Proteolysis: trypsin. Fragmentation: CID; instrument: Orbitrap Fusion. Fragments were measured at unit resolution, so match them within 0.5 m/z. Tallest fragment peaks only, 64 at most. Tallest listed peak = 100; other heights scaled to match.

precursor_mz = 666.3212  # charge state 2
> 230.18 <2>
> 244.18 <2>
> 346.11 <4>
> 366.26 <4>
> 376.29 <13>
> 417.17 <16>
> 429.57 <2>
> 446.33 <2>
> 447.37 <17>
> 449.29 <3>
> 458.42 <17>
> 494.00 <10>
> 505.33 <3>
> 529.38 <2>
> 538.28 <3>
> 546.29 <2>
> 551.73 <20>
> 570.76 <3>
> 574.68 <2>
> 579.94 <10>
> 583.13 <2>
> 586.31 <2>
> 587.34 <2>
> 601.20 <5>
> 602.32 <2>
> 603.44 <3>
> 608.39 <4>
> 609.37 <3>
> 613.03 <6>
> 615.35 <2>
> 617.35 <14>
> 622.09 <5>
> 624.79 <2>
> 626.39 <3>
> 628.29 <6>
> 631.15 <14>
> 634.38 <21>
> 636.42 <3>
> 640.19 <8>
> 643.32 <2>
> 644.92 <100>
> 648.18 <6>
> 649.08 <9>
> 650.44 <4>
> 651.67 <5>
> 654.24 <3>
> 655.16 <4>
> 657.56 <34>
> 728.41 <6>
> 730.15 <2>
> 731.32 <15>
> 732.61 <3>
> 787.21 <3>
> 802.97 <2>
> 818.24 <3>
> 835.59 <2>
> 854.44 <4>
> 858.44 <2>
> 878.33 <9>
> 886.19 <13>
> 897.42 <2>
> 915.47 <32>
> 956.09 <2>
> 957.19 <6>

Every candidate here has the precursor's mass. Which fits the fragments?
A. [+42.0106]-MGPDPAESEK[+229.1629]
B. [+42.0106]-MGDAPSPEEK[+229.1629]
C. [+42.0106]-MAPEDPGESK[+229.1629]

B, sequence [+42.0106]-MGDAPSPEEK[+229.1629]. Matched b and y fragment ions: 5 for A, 14 for B and 5 for C.

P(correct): 99%
Peak labels:
ion	m/z
precursor-18^2	657.56
y6	915.47
y3	634.38
y6^2	458.42
b4	417.17
y4	731.32
y3-17	617.35
y1	376.29
y9^2	579.94
y7^2	494.00
b6	601.20
b3	346.11
y2	505.33
b6-18	583.13
b6 13C	602.32